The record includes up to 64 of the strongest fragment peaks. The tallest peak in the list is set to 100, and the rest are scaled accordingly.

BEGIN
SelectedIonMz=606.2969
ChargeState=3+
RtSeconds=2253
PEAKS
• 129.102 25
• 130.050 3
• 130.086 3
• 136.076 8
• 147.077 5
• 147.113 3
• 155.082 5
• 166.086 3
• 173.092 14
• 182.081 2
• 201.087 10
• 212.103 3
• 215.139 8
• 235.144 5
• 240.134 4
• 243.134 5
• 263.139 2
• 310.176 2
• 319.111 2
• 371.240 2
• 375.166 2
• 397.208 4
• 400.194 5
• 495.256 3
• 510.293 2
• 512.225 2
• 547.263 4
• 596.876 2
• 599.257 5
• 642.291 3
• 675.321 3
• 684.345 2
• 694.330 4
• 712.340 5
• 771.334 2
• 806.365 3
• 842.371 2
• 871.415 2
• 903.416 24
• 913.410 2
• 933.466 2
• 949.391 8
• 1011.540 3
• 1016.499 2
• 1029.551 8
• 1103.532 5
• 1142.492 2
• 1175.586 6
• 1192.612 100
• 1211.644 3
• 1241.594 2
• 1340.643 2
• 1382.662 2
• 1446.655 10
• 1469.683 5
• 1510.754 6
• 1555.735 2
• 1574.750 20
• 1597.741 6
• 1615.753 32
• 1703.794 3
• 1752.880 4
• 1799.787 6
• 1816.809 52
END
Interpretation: IEKFEKEAAEM[Oxidation]GKGSF, probability 0.90
Theoretical neutral mass: 1815.8713 Da
Mass error: -1.3 ppm
Explained intensity: 15%
Backbone bonds with an ion: 9 of 15
Measured neutral mass: 1815.869 Da
Identified fragments: 1574.750 (y14) | 1446.655 (y13) | 215.139 (a2) | 1175.586 (b10) | 1510.754 (y14-CH4SO) | 243.134 (b2) | 495.256 (y5) | 166.086 (y1) | 1703.794 (y15) | 642.291 (y6) | 771.334 (y7) | 913.410 (y9) | 1382.662 (y13-CH4SO) | 842.371 (y8)
Further peaks fit a co-eluting peptide: AEPNYHSLPSARTDEQ, charge 3, m/z 605.62; its peaks: 147.077 (y1) | 201.087 (b2) | 806.365 (y7) | 903.416 (y8) | 1016.499 (y9) | 1103.532 (y10)

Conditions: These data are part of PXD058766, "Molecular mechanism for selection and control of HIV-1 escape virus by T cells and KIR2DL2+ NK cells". The study covers Homo sapiens and Human immunodeficiency virus 1. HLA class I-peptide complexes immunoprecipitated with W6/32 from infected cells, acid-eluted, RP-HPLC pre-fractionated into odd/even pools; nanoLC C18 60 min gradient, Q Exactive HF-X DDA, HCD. The sample: strain: CD4.221-C*12:02; material: B lymphoblastoid cells; treatment: HIV-1 NL4-3 PolV472A infection; genotype: virus Pol V472A mutant; time: 3 days post infection; extract: HLA class I peptides (W6/32 immunoprecipitation); fraction: odd fraction pool. Prep note: protease digestion skipped.